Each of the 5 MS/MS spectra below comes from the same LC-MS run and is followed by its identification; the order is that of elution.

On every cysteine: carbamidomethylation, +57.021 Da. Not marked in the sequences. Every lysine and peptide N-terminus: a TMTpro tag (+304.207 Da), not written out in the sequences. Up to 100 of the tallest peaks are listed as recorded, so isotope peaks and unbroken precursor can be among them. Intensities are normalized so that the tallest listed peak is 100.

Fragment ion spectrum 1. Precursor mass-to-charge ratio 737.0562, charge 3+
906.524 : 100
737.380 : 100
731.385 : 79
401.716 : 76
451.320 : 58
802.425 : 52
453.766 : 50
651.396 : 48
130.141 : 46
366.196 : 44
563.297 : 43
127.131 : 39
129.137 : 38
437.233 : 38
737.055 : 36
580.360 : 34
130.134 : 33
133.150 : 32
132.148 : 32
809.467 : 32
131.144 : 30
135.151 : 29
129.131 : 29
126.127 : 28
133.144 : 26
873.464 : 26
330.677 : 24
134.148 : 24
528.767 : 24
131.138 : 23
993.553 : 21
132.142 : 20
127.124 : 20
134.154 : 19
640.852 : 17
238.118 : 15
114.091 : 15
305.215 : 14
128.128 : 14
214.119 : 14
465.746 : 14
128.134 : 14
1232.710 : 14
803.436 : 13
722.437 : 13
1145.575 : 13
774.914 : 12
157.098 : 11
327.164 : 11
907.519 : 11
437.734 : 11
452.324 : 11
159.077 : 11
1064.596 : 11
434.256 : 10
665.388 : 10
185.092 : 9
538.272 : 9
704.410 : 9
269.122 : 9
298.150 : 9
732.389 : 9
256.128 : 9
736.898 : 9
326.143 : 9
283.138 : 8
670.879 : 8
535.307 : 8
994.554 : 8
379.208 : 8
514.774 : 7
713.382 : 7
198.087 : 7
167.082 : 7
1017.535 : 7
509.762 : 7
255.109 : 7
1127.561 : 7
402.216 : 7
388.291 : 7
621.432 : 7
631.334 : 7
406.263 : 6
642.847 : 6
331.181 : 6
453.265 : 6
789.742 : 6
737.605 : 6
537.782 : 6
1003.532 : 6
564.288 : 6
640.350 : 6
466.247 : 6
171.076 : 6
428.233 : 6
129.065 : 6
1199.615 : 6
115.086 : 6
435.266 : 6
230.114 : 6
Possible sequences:
* EEPAAAGSGAASPSAAEK (confidence 99%)
Mods: only the fixed ones
Residues the ladder does not order: P3-A4, S8-A10
Peak identities: y1 at 451.320, y2 at 580.360, y3 at 651.396, y4 at 722.437, y5 at 809.467, y6 at 906.524, y6^2+ at 453.766, y7 at 993.553, y8 at 1064.596, y11^2+ at 640.350, b1 at 434.256, b2 at 563.297, b4 at 731.385, b5 at 802.425, b6 at 873.464, b10 at 1145.575, y11-H2O^2+ at 631.334, b4-H2O at 713.382, b10-H2O at 1127.561, a1 at 406.263, a2 at 535.307, p^3+ at 737.055, AG internal at 129.065, SP-CO internal at 157.098, AS internal at 159.077, SP-H2O internal at 167.082, SP internal at 185.092, AAA internal at 214.119, AAS internal at 230.114, ASP-H2O internal at 238.118, ASP internal at 256.128, AASP internal at 327.164, whole tag at 305.215, reporter at 126.127, reporter at 127.124, reporter at 127.131, reporter at 128.128, reporter at 128.134, reporter at 129.131, reporter at 129.137, reporter at 130.134, reporter at 130.141, reporter at 131.138, reporter at 131.144, reporter at 132.142, reporter at 132.148, reporter at 133.144, reporter at 133.150, reporter at 134.148, reporter at 134.154, reporter at 135.151, y1 isotope at 452.324, b4 isotope at 732.389, b5 isotope at 803.436, y6 isotope at 907.519, y7 isotope at 994.554

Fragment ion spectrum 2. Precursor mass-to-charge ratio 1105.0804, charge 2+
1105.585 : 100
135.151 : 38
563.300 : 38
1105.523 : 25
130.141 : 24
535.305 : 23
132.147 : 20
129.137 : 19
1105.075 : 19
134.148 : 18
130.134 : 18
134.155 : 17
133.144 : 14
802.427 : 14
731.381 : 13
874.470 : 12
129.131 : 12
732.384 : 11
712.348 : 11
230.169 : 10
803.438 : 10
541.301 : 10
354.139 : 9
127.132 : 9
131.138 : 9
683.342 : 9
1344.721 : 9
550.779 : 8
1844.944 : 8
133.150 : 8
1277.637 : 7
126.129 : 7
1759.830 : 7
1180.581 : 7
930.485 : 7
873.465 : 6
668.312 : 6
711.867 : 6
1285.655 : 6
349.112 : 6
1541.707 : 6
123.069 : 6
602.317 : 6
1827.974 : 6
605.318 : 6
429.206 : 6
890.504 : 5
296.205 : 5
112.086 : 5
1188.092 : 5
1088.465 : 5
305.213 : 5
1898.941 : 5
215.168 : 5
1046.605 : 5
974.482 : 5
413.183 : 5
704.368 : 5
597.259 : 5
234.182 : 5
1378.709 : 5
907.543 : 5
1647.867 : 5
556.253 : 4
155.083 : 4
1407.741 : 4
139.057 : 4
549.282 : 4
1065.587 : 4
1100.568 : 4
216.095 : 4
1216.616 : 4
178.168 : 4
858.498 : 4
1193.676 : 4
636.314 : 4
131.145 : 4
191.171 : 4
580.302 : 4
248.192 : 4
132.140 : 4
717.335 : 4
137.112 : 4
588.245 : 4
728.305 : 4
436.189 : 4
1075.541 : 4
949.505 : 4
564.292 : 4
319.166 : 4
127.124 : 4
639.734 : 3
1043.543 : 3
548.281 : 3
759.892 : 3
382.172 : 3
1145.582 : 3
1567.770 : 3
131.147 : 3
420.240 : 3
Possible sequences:
* EEPAAAGSGAASPSAAEK (confidence 90%)
Mods: only the fixed ones
Residues the ladder does not order: E1-E2, P3-A4, S8-A10, S12-K18
Peak identities: y13 at 1407.741, y13^2+ at 704.368, b2 at 563.300, b4 at 731.381, b5 at 802.427, b6 at 873.465, b7 at 930.485, b10 at 1145.582, b11 at 1216.616, a2 at 535.305, whole tag at 305.213, reporter at 126.129, reporter at 127.124, reporter at 127.132, reporter at 129.131, reporter at 129.137, reporter at 130.134, reporter at 130.141, reporter at 131.138, reporter at 131.145, reporter at 131.147, reporter at 132.140, reporter at 132.147, reporter at 133.144, reporter at 133.150, reporter at 134.148, reporter at 134.155, reporter at 135.151, b4 isotope at 732.384, b5 isotope at 803.438

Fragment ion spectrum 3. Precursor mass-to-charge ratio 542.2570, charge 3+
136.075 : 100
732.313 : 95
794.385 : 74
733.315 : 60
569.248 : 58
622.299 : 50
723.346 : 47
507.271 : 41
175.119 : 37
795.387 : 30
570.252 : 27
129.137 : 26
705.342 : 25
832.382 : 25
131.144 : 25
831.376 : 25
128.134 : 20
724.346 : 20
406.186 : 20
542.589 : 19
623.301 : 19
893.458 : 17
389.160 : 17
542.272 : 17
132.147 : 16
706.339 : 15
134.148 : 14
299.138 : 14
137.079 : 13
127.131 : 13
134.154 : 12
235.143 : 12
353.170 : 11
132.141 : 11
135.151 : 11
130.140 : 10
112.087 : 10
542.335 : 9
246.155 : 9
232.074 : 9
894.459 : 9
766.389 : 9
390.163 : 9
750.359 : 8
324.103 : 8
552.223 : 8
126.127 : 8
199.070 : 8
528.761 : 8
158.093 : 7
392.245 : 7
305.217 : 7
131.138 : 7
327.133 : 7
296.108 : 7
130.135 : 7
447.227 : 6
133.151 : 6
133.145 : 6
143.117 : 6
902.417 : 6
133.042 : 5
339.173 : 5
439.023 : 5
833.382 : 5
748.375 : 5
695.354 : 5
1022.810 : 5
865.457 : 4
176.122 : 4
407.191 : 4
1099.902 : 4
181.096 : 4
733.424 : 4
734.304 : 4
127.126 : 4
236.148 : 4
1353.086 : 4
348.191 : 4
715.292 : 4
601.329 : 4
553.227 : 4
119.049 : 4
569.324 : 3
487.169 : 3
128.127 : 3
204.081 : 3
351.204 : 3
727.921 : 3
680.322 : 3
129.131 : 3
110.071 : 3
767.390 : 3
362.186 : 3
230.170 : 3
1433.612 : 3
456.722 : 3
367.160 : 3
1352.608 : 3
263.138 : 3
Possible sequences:
* SDDTAVYYCAR (confidence 99%)
Mods: only the fixed ones
Residues the ladder does not order: none
Peak identities: y1 at 175.119, y2 at 246.155, y3 at 406.186, y4 at 569.248, y5 at 732.313, y6 at 831.376, y7 at 902.417, b1 at 392.245, b2 at 507.271, b3 at 622.299, b4 at 723.346, b5 at 794.385, b6 at 893.458, y1-NH3 at 158.093, y3-NH3 at 389.160, y4-NH3 at 552.223, y5-NH3 at 715.292, b4-H2O at 705.342, a4 at 695.354, a5 at 766.389, a6 at 865.457, CA-CO internal at 204.081, CA internal at 232.074, VY-CO internal at 235.143, VY internal at 263.138, YC-CO internal at 296.108, YY-CO internal at 299.138, YC internal at 324.103, YY internal at 327.133, R-NH3 immonium at 112.087, C(cam) immonium at 133.042, Y immonium at 136.075, reporter at 126.127, reporter at 127.126, reporter at 127.131, reporter at 128.127, reporter at 128.134, reporter at 129.131, reporter at 129.137, reporter at 130.135, reporter at 130.140, reporter at 131.138, reporter at 131.144, reporter at 132.141, reporter at 132.147, reporter at 133.145, reporter at 133.151, reporter at 134.148, reporter at 134.154, reporter at 135.151, Y immonium isotope at 137.079, y1 isotope at 176.122, VY-CO internal isotope at 236.148, y3-NH3 isotope at 390.163, y3 isotope at 407.191, y4-NH3 isotope at 553.227, y4 isotope at 570.252, b3 isotope at 623.301, b4 isotope at 724.346, y5 isotope at 733.315, a5 isotope at 767.390, b5 isotope at 795.387, y6 isotope at 832.382, y6 2nd isotope at 833.382, b6 isotope at 894.459

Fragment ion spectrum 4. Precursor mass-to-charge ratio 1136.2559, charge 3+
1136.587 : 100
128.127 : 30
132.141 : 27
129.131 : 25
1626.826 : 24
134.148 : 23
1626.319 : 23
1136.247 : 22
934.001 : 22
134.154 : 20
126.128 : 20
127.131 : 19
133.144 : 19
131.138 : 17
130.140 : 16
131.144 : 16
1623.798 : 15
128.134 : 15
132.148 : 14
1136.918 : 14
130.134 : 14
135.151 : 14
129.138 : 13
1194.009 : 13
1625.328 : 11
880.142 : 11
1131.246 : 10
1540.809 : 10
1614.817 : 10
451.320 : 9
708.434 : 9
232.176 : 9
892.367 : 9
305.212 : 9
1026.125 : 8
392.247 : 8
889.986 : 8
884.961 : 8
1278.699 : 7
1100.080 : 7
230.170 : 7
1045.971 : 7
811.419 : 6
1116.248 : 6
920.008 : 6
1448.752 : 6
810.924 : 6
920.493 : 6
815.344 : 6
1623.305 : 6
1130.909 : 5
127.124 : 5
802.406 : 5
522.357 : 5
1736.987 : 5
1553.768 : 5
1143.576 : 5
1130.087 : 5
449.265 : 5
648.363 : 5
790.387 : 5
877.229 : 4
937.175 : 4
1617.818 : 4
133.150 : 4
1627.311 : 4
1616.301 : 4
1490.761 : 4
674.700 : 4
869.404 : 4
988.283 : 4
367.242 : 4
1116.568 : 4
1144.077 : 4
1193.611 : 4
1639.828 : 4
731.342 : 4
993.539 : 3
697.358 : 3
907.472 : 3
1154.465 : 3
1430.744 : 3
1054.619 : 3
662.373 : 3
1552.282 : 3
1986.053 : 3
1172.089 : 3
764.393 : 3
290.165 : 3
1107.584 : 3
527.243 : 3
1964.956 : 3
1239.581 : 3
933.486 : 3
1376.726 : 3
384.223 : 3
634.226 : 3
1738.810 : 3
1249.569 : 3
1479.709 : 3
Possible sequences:
* SGPFGQIFRPDNFVFGQSGAGNNWAK (confidence 99%)
Mods: only the fixed ones
Residues the ladder does not order: P3-N12, G16-Q17, G19-A20, G21-N23
Peak identities: y1 at 451.320, y2 at 522.357, y3 at 708.434, y6 at 993.539, y11^2+ at 697.358, y12 at 1540.809, y13 at 1639.828, b1 at 392.247, b2 at 449.265, b12^2+ at 810.924, b14^2+ at 934.001, b17^2+ at 1100.080, b18^2+ at 1143.576, y13-H2O^2+ at 811.419, y14-H2O^2+ at 884.961, b12-NH3^2+ at 802.406, whole tag at 305.212, reporter at 126.128, reporter at 127.124, reporter at 127.131, reporter at 128.127, reporter at 128.134, reporter at 129.131, reporter at 129.138, reporter at 130.134, reporter at 130.140, reporter at 131.138, reporter at 131.144, reporter at 132.141, reporter at 132.148, reporter at 133.144, reporter at 133.150, reporter at 134.148, reporter at 134.154, reporter at 135.151, b18^2+ isotope at 1144.077

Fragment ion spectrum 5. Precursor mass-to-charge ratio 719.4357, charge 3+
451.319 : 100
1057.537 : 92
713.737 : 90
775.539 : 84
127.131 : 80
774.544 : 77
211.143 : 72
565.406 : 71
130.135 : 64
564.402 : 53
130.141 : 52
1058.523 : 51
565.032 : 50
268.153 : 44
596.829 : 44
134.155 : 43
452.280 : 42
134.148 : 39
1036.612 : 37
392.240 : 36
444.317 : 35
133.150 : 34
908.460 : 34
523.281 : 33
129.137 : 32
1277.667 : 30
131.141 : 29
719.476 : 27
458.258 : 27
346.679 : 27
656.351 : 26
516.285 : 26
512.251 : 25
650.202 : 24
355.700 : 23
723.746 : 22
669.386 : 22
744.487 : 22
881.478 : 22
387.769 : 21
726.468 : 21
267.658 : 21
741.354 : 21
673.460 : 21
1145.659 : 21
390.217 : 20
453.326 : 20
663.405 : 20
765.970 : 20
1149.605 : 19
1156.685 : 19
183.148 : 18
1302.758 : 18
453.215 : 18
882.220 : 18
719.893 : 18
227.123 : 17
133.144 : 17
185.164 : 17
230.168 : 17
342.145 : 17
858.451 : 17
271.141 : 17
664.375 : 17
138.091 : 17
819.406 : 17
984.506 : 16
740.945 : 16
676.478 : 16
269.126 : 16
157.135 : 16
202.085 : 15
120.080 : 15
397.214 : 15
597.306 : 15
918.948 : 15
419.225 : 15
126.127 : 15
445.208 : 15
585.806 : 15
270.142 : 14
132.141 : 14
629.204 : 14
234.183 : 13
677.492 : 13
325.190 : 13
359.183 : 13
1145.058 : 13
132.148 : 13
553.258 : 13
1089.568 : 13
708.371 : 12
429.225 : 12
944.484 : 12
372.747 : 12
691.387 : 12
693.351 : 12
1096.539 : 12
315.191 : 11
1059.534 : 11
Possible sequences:
* FQEFSNIVIPLIK (confidence 99%)
Mods: only the fixed ones
Residues the ladder does not order: Q2-N6, I7-V8
Peak identities: y1 at 451.319, y2 at 564.402, y3 at 677.492, y4 at 774.544, y4^2+ at 387.769, y5^2+ at 444.317, b1 at 452.280, b6 at 1057.537, b3-H2O at 691.387, F immonium at 120.080, reporter at 126.127, reporter at 127.131, reporter at 129.137, reporter at 130.135, reporter at 130.141, reporter at 131.141, reporter at 132.141, reporter at 132.148, reporter at 133.144, reporter at 133.150, reporter at 134.148, reporter at 134.155

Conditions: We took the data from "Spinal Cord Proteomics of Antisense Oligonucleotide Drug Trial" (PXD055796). The sample is from Homo sapiens. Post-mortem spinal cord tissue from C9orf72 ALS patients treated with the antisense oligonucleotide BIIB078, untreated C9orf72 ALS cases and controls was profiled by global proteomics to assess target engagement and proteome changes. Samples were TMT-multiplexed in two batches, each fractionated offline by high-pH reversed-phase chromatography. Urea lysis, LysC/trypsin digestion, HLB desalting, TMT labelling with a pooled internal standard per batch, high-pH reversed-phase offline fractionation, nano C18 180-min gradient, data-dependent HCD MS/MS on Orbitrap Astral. The protease here was trypsin. The spectra come from Orbitrap Astral, and fragmentation was by HCD.